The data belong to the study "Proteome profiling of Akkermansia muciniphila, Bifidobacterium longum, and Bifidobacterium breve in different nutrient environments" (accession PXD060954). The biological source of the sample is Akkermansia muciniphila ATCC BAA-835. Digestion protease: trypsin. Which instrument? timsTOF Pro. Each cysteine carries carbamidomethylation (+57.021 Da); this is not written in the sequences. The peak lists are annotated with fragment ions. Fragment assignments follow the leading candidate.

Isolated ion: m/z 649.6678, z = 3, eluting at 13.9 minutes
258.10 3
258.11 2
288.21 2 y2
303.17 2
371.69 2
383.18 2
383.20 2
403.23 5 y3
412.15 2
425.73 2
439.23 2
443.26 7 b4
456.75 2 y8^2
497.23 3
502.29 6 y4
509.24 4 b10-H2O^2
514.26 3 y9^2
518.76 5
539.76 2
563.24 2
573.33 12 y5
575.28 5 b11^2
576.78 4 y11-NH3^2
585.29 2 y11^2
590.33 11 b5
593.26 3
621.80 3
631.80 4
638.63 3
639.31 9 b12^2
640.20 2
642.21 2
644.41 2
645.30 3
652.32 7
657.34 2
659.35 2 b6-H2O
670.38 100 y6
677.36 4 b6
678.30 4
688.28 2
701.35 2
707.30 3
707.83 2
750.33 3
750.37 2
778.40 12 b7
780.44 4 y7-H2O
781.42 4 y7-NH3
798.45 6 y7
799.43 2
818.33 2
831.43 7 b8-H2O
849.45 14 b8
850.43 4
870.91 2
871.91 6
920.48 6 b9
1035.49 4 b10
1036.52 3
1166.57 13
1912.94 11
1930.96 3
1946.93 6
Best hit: KSQVFSTAADNQPAVDIR (prob. 0.99)
Formula: C83H135N25O29
Monoisotopic mass: 1945.9858 Da
Precursor mass error: -2.1 ppm
Share of listed intensity explained: 64%
Cleavages seen: 13 of 17
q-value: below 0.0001
Taxon: Akkermansia muciniphila
Neutral mass: 1945.982 Da
Stretches of unproven order: K1-V4, I17-R18